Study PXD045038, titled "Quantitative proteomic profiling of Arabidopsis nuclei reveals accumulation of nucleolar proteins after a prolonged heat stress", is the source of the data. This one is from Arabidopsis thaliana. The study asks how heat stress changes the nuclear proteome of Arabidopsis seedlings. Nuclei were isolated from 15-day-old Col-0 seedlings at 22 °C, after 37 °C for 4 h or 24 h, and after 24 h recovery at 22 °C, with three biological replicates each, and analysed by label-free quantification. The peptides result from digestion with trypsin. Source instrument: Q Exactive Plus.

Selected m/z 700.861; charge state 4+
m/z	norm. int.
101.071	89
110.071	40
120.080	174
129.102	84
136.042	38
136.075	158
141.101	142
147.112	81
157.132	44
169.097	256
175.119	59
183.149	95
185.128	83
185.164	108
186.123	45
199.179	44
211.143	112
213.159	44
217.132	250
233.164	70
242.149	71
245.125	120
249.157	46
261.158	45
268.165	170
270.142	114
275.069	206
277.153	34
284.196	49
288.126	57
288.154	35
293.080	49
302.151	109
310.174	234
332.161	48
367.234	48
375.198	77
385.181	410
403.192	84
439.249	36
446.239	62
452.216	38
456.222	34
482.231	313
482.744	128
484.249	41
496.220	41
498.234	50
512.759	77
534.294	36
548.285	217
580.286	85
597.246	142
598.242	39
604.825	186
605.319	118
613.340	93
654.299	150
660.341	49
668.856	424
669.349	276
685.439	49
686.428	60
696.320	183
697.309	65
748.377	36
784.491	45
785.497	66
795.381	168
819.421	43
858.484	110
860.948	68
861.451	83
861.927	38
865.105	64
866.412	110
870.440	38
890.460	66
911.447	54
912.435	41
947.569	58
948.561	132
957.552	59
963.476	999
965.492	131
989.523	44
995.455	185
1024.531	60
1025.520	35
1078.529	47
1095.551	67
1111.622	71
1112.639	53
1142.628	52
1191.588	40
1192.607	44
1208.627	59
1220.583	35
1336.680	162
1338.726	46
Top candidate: GEHKQPAYLALQPFGTVPAVVDGDYK
Match probability: 99%
Could also be: n/a
Modified residues: none
Elemental formula: C129H194N32O38
Calculated monoisotopic mass: 2799.4232 Da
Matched intensity: 61%
Protein match: Glutathione S-transferase F9 (GSTF9, O80852)
Location: 37-62
Protein's organism: Arabidopsis thaliana
Observed mass: 2799.415 Da
Fragment ions:
m/z 147.11: y1
m/z 310.17: y2
m/z 482.23: y4
m/z 597.25: y5
m/z 696.32: y6
m/z 795.38: y7
m/z 866.41: y8
m/z 963.48: y9
m/z 452.22: b4
m/z 580.29: b5
m/z 748.38: b7
m/z 911.45: b8
m/z 456.22: b8 2+
m/z 1024.53: b9
m/z 512.76: b9 2+
m/z 1095.55: b10
m/z 548.29: b10 2+
m/z 1208.63: b11
m/z 604.83: b11 2+
m/z 1336.68: b12
m/z 668.86: b12 2+
m/z 446.24: b12 3+
m/z 819.42: b15 2+
m/z 669.35: b19 3+
m/z 129.10: y1-H2O
m/z 1078.53: b10-NH3
m/z 660.34: b12-NH3 2+
m/z 860.95: b16-H2O 2+
m/z 861.45: b16-NH3 2+
m/z 141.10: internal PA-CO
m/z 157.13: internal LA-CO
m/z 169.10: internal PA
m/z 185.13: internal LA
m/z 217.13: internal PF-CO
m/z 242.15: internal LQ
m/z 245.13: internal PF
m/z 249.16: internal YL-CO
m/z 268.17: internal VPA
m/z 277.15: internal YL
m/z 302.15: internal PFG
m/z 332.16: internal PAY
m/z 367.23: internal VPAV
m/z 101.07: imm Q
m/z 110.07: imm H
m/z 120.08: imm F
m/z 136.08: imm Y